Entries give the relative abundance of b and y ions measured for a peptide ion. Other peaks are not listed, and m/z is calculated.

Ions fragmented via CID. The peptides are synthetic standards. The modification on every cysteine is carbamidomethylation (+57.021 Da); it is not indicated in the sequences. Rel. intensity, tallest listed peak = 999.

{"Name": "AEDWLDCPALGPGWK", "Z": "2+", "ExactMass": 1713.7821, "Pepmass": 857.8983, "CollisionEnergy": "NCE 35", "mz": [316.114, 333.192, 390.214, 413.235, 487.266, 502.193, 544.288, 607.305, 615.277, 657.372, 700.345, 728.409, 730.304, 757.858, 822.380, 825.462, 890.335, 985.492, 987.388, 1058.425, 1100.519, 1171.509, 1213.603, 1228.530, 1382.604, 1399.683, 1514.710, 1568.684], "RelativeIntensity": [50, 30, 10, 10, 190, 120, 739, 20, 250, 240, 190, 40, 270, 130, 10, 899, 290, 669, 20, 170, 999, 519, 390, 150, 20, 30, 20, 100], "assignment": ["b3", "y2", "y3", "y8²⁺", "y4", "b4", "y5", "y11²⁺", "b5", "y6", "y12²⁺", "y7", "b6", "y13²⁺", "y14²⁺", "y8", "b7", "y9", "b8", "b9", "y10", "b10", "y11", "b11", "b13", "y12", "y13", "b14"]}

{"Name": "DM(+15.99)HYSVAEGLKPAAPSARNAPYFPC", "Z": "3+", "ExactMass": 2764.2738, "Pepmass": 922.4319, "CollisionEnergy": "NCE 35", "mz": [276.101, 400.129, 423.170, 563.192, 640.298, 650.224, 683.286, 708.335, 743.853, 749.292, 759.862, 792.380, 820.329, 823.909, 835.896, 868.366, 871.414, 880.451, 908.962, 949.372, 973.483, 1006.393, 1009.002, 1042.005, 1058.536, 1102.052, 1119.478, 1172.063, 1183.583, 1245.597, 1247.573, 1252.113, 1279.589, 1350.626, 1486.699, 1518.716], "RelativeIntensity": [100, 10, 40, 30, 20, 10, 50, 20, 40, 20, 60, 20, 30, 60, 30, 20, 20, 10, 50, 60, 30, 40, 80, 120, 40, 180, 110, 120, 120, 999, 180, 70, 120, 20, 10, 90], "assignment": ["y2", "b3", "y3", "b4", "y11²⁺", "b5", "y5", "b13²⁺", "b14²⁺", "b6", "y14²⁺", "b15²⁺", "b7", "y15²⁺", "b16²⁺", "y7", "b17²⁺", "y16²⁺", "y17²⁺", "b8", "y18²⁺", "b9", "y19²⁺", "b20²⁺", "y20²⁺", "y21²⁺", "b10", "b22²⁺", "y22²⁺", "b23²⁺", "b11", "y23²⁺", "y11", "y12", "b14", "y14"]}

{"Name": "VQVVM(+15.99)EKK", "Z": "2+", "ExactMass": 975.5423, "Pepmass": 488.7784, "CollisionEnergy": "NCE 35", "mz": [147.113, 228.134, 275.208, 276.147, 327.203, 375.215, 404.250, 415.726, 426.271, 439.244, 551.286, 573.307, 650.354, 702.349, 749.423, 830.444], "RelativeIntensity": [70, 349, 279, 70, 116, 93, 186, 209, 163, 372, 139, 46, 441, 279, 999, 163], "assignment": ["y1", "b2", "y2", "y4²⁺", "b3", "y6²⁺", "y3", "b7²⁺", "b4", "y7²⁺", "y4", "b5", "y5", "b6", "y6", "b7"]}

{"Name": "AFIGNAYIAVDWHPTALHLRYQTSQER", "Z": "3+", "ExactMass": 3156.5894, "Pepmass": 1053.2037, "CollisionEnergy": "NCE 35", "mz": [332.197, 389.218, 432.220, 503.261, 519.252, 574.298, 590.807, 620.300, 659.337, 715.879, 729.862, 737.362, 748.358, 751.397, 801.921, 828.912, 850.446, 864.431, 911.422, 918.977, 921.483, 989.502, 1012.016, 1020.551, 1067.523, 1069.530, 1119.064, 1124.095, 1135.578, 1154.583, 1180.607, 1205.626, 1211.125, 1269.656, 1292.656, 1317.666, 1321.658, 1328.175, 1363.696, 1385.196, 1413.707, 1427.725, 1430.750, 1458.716, 1470.249, 1492.246, 1501.787, 1555.769, 1656.817, 1727.854], "RelativeIntensity": [20, 20, 20, 30, 20, 50, 30, 20, 40, 60, 30, 80, 40, 50, 50, 20, 609, 40, 60, 300, 80, 220, 999, 260, 10, 290, 420, 20, 80, 969, 30, 30, 739, 40, 709, 20, 20, 90, 20, 50, 340, 20, 20, 110, 70, 40, 20, 10, 10, 10], "assignment": ["b3", "b4", "y3", "b5", "y4", "b6", "y9²⁺", "y5", "y10²⁺", "y11²⁺", "b13²⁺", "b7", "y6", "y12²⁺", "y13²⁺", "b15²⁺", "b8", "b16²⁺", "y7", "y15²⁺", "b9", "b18²⁺", "y16²⁺", "b10", "y8", "y17²⁺", "y18²⁺", "b20²⁺", "b11", "y19²⁺", "y9", "b21²⁺", "y20²⁺", "b22²⁺", "y21²⁺", "y10", "b12", "y22²⁺", "b24²⁺", "y23²⁺", "y24²⁺", "b25²⁺", "y11", "b13", "y25²⁺", "b26²⁺", "y12", "b14", "b15", "b16"]}

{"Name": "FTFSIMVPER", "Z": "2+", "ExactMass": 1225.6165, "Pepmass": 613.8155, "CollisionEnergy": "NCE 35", "mz": [249.123, 396.192, 401.214, 483.224, 489.758, 500.283, 596.308, 631.323, 727.348, 744.407, 826.417, 831.439, 978.508], "RelativeIntensity": [60, 10, 779, 70, 140, 420, 290, 999, 180, 150, 240, 140, 220], "assignment": ["b2", "b3", "y3", "b4", "y8²⁺", "y4", "b5", "y5", "b6", "y6", "b7", "y7", "y8"]}

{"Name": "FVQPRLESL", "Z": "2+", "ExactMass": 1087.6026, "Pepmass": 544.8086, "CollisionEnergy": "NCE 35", "mz": [219.134, 247.144, 357.711, 375.203, 421.740, 435.745, 471.274, 479.261, 617.362, 628.357, 714.414, 741.441, 842.473, 870.483, 957.515], "RelativeIntensity": [400, 260, 10, 360, 210, 30, 40, 130, 20, 10, 999, 30, 539, 160, 40], "assignment": ["y2", "b2", "y6²⁺", "b3", "y7²⁺", "b7²⁺", "y8²⁺", "b8²⁺", "y5", "b5", "y6", "b6", "y7", "b7", "b8"]}

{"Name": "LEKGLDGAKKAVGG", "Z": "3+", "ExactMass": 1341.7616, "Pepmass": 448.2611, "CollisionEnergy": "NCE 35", "mz": [133.061, 216.134, 243.134, 280.182, 315.700, 328.684, 344.211, 371.229, 392.714, 401.725, 428.250, 431.261, 458.267, 486.777, 520.809, 541.334, 550.825, 556.327, 559.356, 605.861, 615.346, 630.393, 656.361, 687.415, 802.442, 972.547], "RelativeIntensity": [10, 20, 120, 30, 30, 10, 779, 30, 20, 50, 90, 80, 10, 390, 60, 50, 999, 40, 60, 220, 280, 10, 210, 40, 20, 10], "assignment": ["y2", "y5²⁺", "b2", "y6²⁺", "y7²⁺", "b6²⁺", "y8²⁺", "b3", "b8²⁺", "y9²⁺", "b4", "y5", "y10²⁺", "y11²⁺", "b10²⁺", "b5", "y12²⁺", "b11²⁺", "y6", "b12²⁺", "y13²⁺", "y7", "b6", "y8", "y9", "y11"]}